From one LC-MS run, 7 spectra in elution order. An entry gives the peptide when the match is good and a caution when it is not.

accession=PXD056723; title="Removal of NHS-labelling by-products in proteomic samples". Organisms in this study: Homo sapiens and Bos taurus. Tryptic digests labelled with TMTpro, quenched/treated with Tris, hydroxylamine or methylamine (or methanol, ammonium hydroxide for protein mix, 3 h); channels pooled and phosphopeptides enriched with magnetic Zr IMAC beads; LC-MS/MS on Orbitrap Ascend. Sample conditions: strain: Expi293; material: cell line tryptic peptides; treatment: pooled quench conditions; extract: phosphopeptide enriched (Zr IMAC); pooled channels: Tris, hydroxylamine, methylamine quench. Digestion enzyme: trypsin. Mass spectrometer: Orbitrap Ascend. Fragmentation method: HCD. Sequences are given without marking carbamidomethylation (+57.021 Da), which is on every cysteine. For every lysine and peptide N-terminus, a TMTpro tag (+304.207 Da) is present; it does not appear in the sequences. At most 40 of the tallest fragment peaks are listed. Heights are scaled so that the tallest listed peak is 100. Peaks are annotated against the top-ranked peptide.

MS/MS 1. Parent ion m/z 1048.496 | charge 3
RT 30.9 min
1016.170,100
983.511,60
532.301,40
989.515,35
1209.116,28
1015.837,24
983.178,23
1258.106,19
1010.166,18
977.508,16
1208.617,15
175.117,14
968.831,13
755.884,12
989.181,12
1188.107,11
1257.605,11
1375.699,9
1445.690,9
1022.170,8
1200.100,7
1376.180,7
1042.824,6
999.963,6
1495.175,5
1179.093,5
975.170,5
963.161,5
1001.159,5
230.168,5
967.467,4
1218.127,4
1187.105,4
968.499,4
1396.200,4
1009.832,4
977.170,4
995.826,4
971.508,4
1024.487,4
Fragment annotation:
175.117 → y1
532.301 → b3-H3PO4
755.884 → y13++
1015.837 → precursor-H3PO4+++
1042.824 → precursor-NH3+++
1200.100 → y21-H2O++
1208.617 → y22-H3PO4++
1209.116 → y22-H3PO4++ isotope
1257.605 → y22++
1258.106 → y22++ isotope
Best hit: SGT(+79.97)PPRQGSITS(+79.97)PQANEQSVTPQRR
Conf.: 0.30
Also possible: S(+79.97)GTPPRQGSITS(+79.97)PQANEQSVTPQRR (0.15)
Observed mass: 3142.466 Da

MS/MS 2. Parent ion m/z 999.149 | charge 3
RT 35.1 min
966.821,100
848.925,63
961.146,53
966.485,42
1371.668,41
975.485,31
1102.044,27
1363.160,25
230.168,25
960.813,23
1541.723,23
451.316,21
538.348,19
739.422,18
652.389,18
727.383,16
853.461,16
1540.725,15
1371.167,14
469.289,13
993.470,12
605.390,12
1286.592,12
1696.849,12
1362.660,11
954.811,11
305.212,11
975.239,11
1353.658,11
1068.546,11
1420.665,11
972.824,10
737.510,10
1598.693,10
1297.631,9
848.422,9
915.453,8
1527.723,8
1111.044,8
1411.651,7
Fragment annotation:
305.212 → whole tag
451.316 → y1
469.289 → b3-H3PO4++
538.348 → y2
652.389 → y3
737.510 → b1
739.422 → y4
853.461 → y5
915.453 → b14-H3PO4++
966.485 → precursor-H3PO4+++
966.821 → precursor-H3PO4+++ isotope
993.470 → precursor-NH3+++
1068.546 → y7
1353.658 → y11
1527.723 → y13
Best hit: KMS(+79.97)GGSTMSSGGGNTNNSNSK
Conf.: 0.80
Also possible: KMSGGS(+79.97)TMSSGGGNTNNSNSK (0.10)
Observed mass: 2994.425 Da

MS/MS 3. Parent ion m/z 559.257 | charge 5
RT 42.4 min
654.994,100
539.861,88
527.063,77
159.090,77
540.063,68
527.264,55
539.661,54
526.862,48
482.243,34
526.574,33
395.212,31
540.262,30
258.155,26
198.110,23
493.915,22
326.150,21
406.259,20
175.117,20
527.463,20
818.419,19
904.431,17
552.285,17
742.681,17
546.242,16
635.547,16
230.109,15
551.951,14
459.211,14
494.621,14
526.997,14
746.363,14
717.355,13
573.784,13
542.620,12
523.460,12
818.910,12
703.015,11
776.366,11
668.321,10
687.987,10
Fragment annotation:
159.090 → imm W
175.117 → y1
198.110 → y3-CH4SO++
230.109 → y3++
258.155 → y2-CH4SO
395.212 → y3-CH4SO
406.259 → b1
459.211 → y3
482.243 → y4-CH4SO
539.661 → precursor-H3PO4^5
539.861 → precursor-H3PO4^5 isotope
540.063 → precursor-H3PO4^5 2nd isotope
540.262 → precursor-H3PO4^5 3rd isotope
546.242 → y4
668.321 → y5-CH4SO
818.419 → b5-H3PO4
Best hit: TLDS(+79.97)DEERPRPAPPDWSHM(+15.99)R
Conf.: 0.85
Intensity explained: 48% | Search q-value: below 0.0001 | Observed mass: 2791.249 Da | Order taken from the database: L2-W16, H18-M19

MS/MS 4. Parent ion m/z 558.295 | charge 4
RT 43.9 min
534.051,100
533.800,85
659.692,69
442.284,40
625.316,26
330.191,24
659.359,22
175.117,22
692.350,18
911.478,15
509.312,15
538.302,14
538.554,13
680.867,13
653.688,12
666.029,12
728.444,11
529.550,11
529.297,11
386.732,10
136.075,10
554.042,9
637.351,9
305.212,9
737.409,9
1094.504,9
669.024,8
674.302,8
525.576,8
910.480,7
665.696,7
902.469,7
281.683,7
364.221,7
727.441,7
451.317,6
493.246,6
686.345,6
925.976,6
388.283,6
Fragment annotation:
136.075 → imm Y
175.117 → y1
305.212 → whole tag
330.191 → b3-H3PO4++
386.732 → b4-H3PO4++
442.284 → y4++
533.800 → precursor-H3PO4++++
534.051 → precursor-H3PO4++++ isotope
554.042 → precursor-NH3++++
625.316 → b9-H3PO4++
637.351 → y8++
674.302 → b9++
680.867 → y9++
737.409 → y10++
Best hit: RES(+79.97)LSTSSDLYKR
Conf.: 0.90
Intensity explained: 54% | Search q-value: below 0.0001 | Observed mass: 2229.151 Da | Order taken from the database: R1-S3, T6-D9, L10-K12

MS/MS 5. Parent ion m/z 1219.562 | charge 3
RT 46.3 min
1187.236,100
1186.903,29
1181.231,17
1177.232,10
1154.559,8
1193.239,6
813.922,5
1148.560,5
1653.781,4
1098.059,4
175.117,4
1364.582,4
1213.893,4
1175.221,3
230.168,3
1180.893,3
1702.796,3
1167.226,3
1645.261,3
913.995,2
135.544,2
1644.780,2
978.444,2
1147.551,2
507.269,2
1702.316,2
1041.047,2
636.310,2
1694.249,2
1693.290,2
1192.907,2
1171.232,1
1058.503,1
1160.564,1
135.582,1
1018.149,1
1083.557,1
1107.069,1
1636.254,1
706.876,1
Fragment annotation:
175.117 → y1
507.269 → b2
913.995 → b14++
978.444 → y9
1098.059 → b18-H3PO4++
1186.903 → precursor-H3PO4+++
1187.236 → precursor-H3PO4+++ isotope
1213.893 → precursor-NH3+++
1364.582 → y12
Best hit: SDSIRPALNSPVERPSS(+79.97)DQEEGETSAQTER
Conf.: 0.25
Also possible: SDSIRPALNSPVERPS(+79.97)SDQEEGETSAQTER (0.20); SDSIRPALNS(+79.97)PVERPSSDQEEGETSAQTER (0.10)
Observed mass: 3655.664 Da

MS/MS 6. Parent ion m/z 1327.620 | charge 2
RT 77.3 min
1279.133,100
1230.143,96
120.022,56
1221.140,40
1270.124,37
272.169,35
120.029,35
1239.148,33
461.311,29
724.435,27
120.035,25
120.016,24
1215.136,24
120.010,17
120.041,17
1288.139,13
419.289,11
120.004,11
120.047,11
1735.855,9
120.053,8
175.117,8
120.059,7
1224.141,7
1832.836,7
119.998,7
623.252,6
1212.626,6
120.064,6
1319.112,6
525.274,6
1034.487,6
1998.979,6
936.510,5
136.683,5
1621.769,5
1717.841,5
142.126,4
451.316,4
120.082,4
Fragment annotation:
175.117 → y1
272.169 → y2
461.311 → b1
525.274 → y5-H3PO4
623.252 → y5
724.435 → b4-H3PO4
936.510 → b6-H3PO4
1034.487 → b6
1319.112 → precursor-NH3++
1832.836 → y16
Best hit: RPPS(+79.97)PDVIVLSDNEQPSS(+79.97)PR
Conf.: 0.85
Intensity explained: 18% | Observed mass: 2653.225 Da | Order taken from the database: P2-S4, P5-D6, V7-Q15, P16-S18

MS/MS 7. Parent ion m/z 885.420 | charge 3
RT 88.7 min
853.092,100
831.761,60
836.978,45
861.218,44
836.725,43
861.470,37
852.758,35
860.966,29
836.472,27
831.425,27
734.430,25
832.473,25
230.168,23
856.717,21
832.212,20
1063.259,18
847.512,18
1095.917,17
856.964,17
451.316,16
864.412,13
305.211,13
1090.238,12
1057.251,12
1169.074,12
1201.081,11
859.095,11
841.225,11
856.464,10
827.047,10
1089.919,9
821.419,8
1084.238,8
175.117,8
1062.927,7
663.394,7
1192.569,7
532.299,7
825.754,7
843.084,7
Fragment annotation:
175.117 → y1
663.394 → b4
734.430 → b5
847.512 → b6
852.758 → precursor-H3PO4+++
853.092 → precursor-H3PO4+++ isotope
Best hit: ATSVALPGWS(+79.97)PSETRSSFM(+15.99)SR
Conf.: 0.20
Also possible: ATSVALPGWSPSETRS(+79.97)SFM(+15.99)SR (0.10); ATSVALPGWSPSETRSS(+79.97)FM(+15.99)SR (0.10); ATSVALPGWSPSETRSSFM(+15.99)S(+79.97)R (0.10)
Observed mass: 2653.238 Da